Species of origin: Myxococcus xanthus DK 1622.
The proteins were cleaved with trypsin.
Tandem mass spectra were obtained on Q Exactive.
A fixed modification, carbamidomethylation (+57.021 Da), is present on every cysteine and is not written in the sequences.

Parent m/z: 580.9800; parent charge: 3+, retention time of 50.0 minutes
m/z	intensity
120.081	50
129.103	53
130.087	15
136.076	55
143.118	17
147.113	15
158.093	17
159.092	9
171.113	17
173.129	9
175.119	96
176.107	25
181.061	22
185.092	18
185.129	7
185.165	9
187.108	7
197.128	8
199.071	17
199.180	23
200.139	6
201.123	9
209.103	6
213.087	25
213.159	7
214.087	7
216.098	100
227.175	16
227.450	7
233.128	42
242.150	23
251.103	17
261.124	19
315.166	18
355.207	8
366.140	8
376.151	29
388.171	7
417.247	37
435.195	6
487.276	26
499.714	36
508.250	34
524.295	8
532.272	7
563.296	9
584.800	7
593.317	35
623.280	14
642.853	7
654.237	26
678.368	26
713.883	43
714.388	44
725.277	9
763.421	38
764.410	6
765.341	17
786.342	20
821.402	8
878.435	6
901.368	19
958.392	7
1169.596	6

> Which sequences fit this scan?
#1 SQVAAVPDTLARDLER (prob. 0.99)

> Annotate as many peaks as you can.
ion	m/z
y1-NH3	158.093
y1	175.119
b2-NH3	199.071
b2	216.098
int VAA	242.150
b3	315.166
y3	417.247
y8^2	487.276
y4	532.272
y10-NH3^2	584.800
y10^2	593.317
y11^2	642.853
y12^2	678.368
y13^2	713.883
y13^2 isotope	714.388
y14^2	763.421

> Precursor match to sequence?
Computed m/z 580.9795, giving +0.9 ppm error.

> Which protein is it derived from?
Lipoprotein (MXAN_7039, Q1CWS1), residues 471 to 486.

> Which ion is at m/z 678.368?
m/z 678.368, ion y12^2, the last 12 residues (AVPDTLARDLER), charge 2+.

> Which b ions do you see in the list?
b2 and b3.